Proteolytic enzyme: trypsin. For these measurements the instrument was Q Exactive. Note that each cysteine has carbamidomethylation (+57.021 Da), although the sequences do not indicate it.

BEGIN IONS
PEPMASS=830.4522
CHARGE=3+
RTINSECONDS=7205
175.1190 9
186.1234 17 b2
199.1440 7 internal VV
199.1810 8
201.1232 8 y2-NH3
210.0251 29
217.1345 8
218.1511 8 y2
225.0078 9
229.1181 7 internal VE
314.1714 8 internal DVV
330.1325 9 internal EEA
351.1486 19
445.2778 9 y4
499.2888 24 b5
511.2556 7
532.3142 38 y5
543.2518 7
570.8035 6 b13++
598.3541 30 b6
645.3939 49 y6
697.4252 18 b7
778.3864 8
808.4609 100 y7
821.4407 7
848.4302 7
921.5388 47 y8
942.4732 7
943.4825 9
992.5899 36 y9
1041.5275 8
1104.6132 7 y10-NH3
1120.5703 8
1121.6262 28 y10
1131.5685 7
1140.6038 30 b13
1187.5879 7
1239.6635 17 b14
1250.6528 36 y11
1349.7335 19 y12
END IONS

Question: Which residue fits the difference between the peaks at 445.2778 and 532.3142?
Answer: That is a gap of 87.0364, so it matches serine (S) (residue mass 87.0320).

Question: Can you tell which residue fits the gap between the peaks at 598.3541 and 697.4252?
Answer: Spacing 99.0711 -> valine (V), residue mass 99.0684.

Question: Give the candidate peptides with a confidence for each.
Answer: GKDVVVVGGGNSAVEEALYLSNLAK - very likely, 90%

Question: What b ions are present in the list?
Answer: b2, b5, b6, b7, b13 and b14.

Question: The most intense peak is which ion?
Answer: At m/z 808.4609 the ion is y7, which denotes the last 7 residues (YLSNLAK), charge 1+.

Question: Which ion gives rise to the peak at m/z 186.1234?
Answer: You are looking at b2 at m/z 186.1234, which corresponds to the first 2 residues (GK), charge 1+.

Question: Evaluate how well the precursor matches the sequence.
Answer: Since the calculated m/z is 830.4464, the error works out to +7.0 ppm.